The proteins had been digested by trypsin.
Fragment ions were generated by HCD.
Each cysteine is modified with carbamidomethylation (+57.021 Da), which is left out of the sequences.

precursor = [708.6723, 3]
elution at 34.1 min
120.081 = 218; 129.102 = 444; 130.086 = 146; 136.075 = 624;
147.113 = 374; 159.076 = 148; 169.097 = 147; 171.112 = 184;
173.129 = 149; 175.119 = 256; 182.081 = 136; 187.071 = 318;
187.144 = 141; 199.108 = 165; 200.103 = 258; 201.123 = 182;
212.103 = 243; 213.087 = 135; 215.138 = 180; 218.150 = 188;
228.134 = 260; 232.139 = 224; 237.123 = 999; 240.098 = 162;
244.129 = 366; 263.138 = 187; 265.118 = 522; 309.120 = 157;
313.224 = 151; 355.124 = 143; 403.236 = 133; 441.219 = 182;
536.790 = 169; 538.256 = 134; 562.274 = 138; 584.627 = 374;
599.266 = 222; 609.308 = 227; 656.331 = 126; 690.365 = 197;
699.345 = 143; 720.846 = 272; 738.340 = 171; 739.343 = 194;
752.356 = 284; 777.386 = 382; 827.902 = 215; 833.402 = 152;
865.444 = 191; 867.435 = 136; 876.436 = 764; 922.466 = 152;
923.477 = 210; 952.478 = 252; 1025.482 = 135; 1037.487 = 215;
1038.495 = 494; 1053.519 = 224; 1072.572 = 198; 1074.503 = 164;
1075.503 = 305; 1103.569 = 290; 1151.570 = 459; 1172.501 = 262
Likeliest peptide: EGADPTIEDETGKTAYDIAK - 0.90
Modified residues: none
Intensity explained: 29%
Backbone bonds with an ion: 7 of 19
Precursor neutral mass: 2122.995 Da
Residues the ladder does not order: E1-G2, A3-D4, P5-T6, D9-I18
Matched peaks: 147.113 is y1, 218.150 is y2, 656.331 is y12++, 720.846 is y13++, 777.386 is y14++, 876.436 is y16++, 187.071 is b2, 129.102 is y1-H2O, 130.086 is y1-NH3, 201.123 is y2-NH3, 313.224 is y3-H2O, 867.435 is y16-H2O++, 240.098 is b3-H2O, 355.124 is b4-H2O, 159.076 is a2, 136.075 is immonium Y